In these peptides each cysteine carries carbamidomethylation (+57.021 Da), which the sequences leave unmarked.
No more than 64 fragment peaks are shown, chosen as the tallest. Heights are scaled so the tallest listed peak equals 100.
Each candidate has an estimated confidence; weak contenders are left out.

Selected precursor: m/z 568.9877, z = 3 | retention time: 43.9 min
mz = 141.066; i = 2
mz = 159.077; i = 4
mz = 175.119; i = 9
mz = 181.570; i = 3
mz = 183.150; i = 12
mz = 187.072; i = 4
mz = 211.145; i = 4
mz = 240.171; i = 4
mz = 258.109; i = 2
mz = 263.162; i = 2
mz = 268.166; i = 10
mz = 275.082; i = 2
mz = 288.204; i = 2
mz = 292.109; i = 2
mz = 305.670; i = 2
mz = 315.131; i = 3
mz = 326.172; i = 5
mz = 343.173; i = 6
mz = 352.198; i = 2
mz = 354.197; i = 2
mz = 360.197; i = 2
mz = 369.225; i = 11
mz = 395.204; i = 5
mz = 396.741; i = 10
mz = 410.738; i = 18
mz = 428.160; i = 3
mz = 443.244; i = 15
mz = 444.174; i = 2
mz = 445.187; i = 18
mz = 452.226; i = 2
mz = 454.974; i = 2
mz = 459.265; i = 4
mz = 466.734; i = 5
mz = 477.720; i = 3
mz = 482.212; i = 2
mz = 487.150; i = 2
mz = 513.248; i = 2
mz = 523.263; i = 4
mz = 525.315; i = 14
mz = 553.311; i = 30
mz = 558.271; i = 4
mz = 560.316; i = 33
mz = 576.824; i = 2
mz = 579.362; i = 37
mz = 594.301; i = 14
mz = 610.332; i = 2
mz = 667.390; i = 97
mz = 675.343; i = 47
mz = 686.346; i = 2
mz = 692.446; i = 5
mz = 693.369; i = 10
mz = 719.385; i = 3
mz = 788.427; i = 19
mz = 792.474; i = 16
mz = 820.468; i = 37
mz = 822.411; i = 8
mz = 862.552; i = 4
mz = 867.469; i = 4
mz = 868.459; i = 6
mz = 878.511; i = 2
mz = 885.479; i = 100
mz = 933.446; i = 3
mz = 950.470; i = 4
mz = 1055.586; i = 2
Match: GERPIPK(ac)PLDGNTLR
Match confidence: 99%
Not ruled out: n/a
PTMs: acetylation on K7; Formula: C74H125N23O23; Precursor mass error: +5.5 ppm; Explained intensity: 58%; Taxon: Saccharomyces cerevisiae; Precursor neutral mass: 1703.941 Da
Fragment assignments: a2 at 159.077; y1 at 175.119; internal-PI-CO at 183.150; b2 at 187.072; internal-PI at 211.145; internal-PK(ac)-CO at 240.171; internal-PK(ac) at 268.166; y2 at 288.204; internal-PLD at 326.172; b3 at 343.173; b7++ at 410.738; y8++ at 443.244; b8++ at 459.265; a5 at 525.315; b5 at 553.311; y5 at 560.316; y10++ at 576.824; y6 at 675.343; y7 at 788.427; a7 at 792.474; b7 at 820.468; y8-H2O at 867.469; y8-NH3 at 868.459; y8 at 885.479; y9 at 1055.586

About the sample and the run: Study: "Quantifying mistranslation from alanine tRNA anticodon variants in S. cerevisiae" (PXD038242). The sample derives from Saccharomyces cerevisiae. The sample: material: cells; medium: medium lacking leucine and uracil. Enzymatic digestion was performed using trypsin. Spectra from Orbitrap Eclipse, fragmentation method HCD.